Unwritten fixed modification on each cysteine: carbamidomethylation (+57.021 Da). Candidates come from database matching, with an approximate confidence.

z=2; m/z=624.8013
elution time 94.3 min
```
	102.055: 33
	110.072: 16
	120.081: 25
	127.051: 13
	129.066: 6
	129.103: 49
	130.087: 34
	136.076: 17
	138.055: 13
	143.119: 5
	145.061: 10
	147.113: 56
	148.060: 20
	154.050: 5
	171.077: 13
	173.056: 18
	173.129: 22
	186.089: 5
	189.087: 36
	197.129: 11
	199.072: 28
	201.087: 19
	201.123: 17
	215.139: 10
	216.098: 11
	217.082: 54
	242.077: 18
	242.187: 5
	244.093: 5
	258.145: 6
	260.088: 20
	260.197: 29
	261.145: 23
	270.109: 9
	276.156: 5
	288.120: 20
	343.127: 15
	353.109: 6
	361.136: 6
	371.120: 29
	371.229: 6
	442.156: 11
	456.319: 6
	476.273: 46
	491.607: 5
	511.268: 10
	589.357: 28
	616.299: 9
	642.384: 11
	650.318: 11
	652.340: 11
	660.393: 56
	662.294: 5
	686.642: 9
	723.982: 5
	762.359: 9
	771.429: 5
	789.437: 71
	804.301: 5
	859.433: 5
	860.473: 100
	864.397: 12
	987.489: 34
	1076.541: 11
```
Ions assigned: 147.113 (y1 +K), 260.197 (y2 +I), 476.273 (y4 +SE), 589.357 (y5 +L), 660.393 (y6 +A), 789.437 (y7 +E), 860.473 (y8 +A), 1076.541 (y10 +SE), 173.056 (b2 +GD), 260.088 (b3 +S), 129.103 (y1-H2O), 130.087 (y1-NH3), 242.187 (y2-H2O), 371.229 (y3-H2O), 642.384 (y6-H2O), 771.429 (y7-H2O), 242.077 (b3-H2O), 371.120 (b4-H2O), 442.156 (b5-H2O), 145.061 (a2), 173.129 (LS-CO internal), 189.087 (SE-CO internal), 199.072 (SE-H2O internal), 201.087 (EA internal), 201.123 (LS internal), 217.082 (SE internal), 270.109 (SEA-H2O internal), 288.120 (SEA internal), 102.055 (immonium E)
Putative peptide: GDSEAEALSEIK - high, 99%
Formula: C51H85N13O23
Calculated mass: 1247.5881 Da
Mass error: -0.1 ppm
Protein: FK506-binding protein 15 (FKBP15, Q5T1M5)
Position in protein: 1010-1021
Order not fixed by the main ion series: G1-D2, S9-E10

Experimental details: Source species: Homo sapiens. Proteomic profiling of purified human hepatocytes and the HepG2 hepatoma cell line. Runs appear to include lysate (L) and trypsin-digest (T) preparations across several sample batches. Experimental condition: method: Q Exactive, LC-MS/MS. Digestion was done with trypsin. The fragments were produced by HCD.